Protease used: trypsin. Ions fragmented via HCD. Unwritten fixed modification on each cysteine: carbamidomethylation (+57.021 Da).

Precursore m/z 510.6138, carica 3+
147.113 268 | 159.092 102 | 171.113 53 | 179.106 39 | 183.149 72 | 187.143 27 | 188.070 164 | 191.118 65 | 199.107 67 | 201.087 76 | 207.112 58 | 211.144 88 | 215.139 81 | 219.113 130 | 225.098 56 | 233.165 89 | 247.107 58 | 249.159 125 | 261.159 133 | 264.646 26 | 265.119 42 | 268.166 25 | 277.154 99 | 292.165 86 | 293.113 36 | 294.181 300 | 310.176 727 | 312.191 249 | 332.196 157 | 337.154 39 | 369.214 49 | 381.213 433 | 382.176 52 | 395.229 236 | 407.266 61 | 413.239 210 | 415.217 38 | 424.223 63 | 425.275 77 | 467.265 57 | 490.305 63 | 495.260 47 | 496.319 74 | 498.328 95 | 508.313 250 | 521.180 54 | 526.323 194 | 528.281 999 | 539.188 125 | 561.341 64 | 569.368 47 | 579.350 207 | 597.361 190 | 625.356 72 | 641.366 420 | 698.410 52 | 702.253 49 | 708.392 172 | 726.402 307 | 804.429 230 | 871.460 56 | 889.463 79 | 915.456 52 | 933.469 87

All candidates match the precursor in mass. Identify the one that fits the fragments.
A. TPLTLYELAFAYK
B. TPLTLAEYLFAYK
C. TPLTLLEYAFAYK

It is B, TPLTLAEYLFAYK.

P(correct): 99%
Peaks accounted for: 147.113 is y1, 171.113 is a2, 183.149 is int(PL-CO), 187.143 is int(LT-CO), 191.118 is int(FA-CO), 199.107 is b2, 201.087 is int(AE), 211.144 is int(PL), 215.139 is int(LT), 219.113 is int(FA), 233.165 is int(LF-CO), 249.159 is int(YL-CO), 261.159 is int(LF), 264.646 is y4^2, 265.119 is int(EY-CO), 277.154 is int(YL), 292.165 is y2-H2O, 293.113 is int(EY), 294.181 is b3-H2O, 310.176 is y2, 312.191 is b3, 332.196 is int(LFA), 381.213 is y3, 382.176 is int(FAY), 395.229 is b4-H2O, 413.239 is b4, 415.217 is int(TLAE), 424.223 is int(YLF), 425.275 is int(PLTL), 495.260 is int(YLFA), 498.328 is a5, 508.313 is b5-H2O, 526.323 is b5, 528.281 is y4, 569.368 is a6, 579.350 is b6-H2O, 597.361 is b6, 625.356 is int(PLTLAE), 641.366 is y5, 698.410 is a7, 708.392 is b7-H2O, 726.402 is b7, 804.429 is y6, 871.460 is b8-H2O, 889.463 is b8, 915.456 is y7-H2O, 933.469 is y7